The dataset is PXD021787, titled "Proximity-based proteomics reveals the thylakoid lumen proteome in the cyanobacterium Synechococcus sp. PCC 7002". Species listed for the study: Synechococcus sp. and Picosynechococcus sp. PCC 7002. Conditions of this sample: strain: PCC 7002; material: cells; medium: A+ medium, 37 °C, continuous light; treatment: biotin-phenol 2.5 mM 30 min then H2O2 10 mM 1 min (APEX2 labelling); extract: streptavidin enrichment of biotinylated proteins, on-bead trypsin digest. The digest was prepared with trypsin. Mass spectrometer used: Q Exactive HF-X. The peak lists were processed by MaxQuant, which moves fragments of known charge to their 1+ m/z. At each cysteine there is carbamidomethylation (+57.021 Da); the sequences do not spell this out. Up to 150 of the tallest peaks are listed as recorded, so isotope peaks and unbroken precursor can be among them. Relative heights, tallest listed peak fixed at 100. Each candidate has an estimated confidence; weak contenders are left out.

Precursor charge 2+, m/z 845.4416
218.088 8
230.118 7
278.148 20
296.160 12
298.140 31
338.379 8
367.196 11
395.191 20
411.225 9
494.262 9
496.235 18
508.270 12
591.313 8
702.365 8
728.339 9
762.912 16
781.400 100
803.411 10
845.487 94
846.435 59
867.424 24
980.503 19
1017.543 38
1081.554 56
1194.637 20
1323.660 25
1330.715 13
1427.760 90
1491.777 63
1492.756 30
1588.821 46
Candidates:
- TPPAEITLTETM(ox)TLR	very strong
Modified residues: oxidation on M12
Molecular formula: C72H124N18O26S
Monoisotopic mass: 1688.8655 Da
Share of listed intensity explained: 41%
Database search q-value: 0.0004
Order not fixed by the main ion series: T9-R15
Annotated peaks: 278.148 is b(3)-H2O, 296.160 is b(3), 298.140 is PAE internal, 367.196 is b(4), 395.191 is PPAE internal, 411.225 is PAEI internal, 496.235 is b(5), 591.313 is b(6)-H2O, 867.424 is y(7), 980.503 is y(8), 1081.554 is y(9), 1194.637 is y(10), 1330.715 is y(12)-CH4SO, 1491.777 is y(13), 1588.821 is y(14)